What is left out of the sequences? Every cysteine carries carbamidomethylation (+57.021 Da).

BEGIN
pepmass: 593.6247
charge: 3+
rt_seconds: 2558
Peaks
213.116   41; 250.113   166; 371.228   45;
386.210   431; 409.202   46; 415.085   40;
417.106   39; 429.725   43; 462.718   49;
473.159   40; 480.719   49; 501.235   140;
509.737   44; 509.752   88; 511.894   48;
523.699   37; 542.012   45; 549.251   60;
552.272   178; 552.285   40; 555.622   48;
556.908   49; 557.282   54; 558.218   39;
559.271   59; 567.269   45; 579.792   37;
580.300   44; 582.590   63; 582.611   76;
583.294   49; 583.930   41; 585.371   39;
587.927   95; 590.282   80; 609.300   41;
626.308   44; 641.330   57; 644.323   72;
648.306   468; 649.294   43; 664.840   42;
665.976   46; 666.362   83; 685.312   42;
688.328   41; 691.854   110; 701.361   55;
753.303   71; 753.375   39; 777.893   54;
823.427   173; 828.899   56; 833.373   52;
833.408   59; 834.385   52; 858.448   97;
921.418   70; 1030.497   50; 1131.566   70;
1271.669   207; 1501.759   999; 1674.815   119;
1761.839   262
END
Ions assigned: y3 = 386.210 | y4 = 501.235 | y5 = 648.306 | y7 = 858.448 | y7^2 = 429.725 | y9 = 1030.497 | y10^2 = 579.792 | y11 = 1271.669 | y13 = 1501.759 | b8 = 921.418 | b9^2 = 509.752 | b10 = 1131.566 | y12-H2O^2 = 691.854 | b10-H2O^2 = 557.282 | b12-H2O^2 = 688.328 | internal EIK = 371.228
Call: NYTEIKGDPLFDPNR
Match probability: 0.99
Mods: none | Elemental formula: C79H119N21O26 | Calculated mass: 1777.8635 Da | Mass error: -6.3 ppm | Matched intensity: 49%

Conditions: For digestion, trypsin was used.